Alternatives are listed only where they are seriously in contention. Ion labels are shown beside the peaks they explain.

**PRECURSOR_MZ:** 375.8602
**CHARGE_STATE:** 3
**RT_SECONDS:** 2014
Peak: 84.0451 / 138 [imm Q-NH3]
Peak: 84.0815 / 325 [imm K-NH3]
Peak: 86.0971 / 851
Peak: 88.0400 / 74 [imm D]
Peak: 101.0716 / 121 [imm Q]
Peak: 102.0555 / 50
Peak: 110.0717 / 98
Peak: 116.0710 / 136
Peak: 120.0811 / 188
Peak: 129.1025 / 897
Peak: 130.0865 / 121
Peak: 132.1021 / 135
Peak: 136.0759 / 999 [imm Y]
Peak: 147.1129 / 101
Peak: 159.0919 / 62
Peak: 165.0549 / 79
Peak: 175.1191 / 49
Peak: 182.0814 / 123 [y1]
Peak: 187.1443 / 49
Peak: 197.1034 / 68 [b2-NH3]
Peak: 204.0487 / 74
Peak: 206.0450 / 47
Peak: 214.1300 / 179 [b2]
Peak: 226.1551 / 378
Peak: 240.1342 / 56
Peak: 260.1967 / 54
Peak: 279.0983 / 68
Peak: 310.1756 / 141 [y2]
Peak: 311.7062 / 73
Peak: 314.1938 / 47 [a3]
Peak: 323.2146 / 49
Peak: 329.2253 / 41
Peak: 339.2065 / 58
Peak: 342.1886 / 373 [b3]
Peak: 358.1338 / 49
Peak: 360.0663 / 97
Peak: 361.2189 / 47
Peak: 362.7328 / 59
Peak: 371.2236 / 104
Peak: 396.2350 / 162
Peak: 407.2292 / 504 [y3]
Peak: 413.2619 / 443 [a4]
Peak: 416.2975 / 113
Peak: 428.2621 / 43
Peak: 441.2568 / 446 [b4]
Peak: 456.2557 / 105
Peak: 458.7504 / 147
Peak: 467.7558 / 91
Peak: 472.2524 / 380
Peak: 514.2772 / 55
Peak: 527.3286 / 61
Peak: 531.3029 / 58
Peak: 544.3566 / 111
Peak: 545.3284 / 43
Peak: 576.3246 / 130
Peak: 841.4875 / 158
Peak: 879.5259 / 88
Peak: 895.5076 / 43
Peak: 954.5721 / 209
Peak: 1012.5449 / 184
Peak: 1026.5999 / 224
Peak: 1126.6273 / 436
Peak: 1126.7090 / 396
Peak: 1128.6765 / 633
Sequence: GRQVYDPKY (99%)
Mods: none; Molecular formula: C51H76N14O15; Calculated mass: 1124.5615 Da; Precursor mass error: -2.4 ppm; Matched intensity: 33%; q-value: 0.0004; Source protein: Calponin-3 (CNN3, Q15417); Taxon: Homo sapiens; Residues the ladder does not order: G1-R2, Y5-D6

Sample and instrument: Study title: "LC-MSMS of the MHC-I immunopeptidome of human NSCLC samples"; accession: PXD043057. In terms of species, the sample is from Homo sapiens. Experimental condition: material: lung tumor tissue; clinical group: non-small cell lung carcinoma; extract: MHC class I immunoprecipitation (W6/32), eluted peptides. These peptides were analyzed without prior protease digestion. Recorded on orbitrap.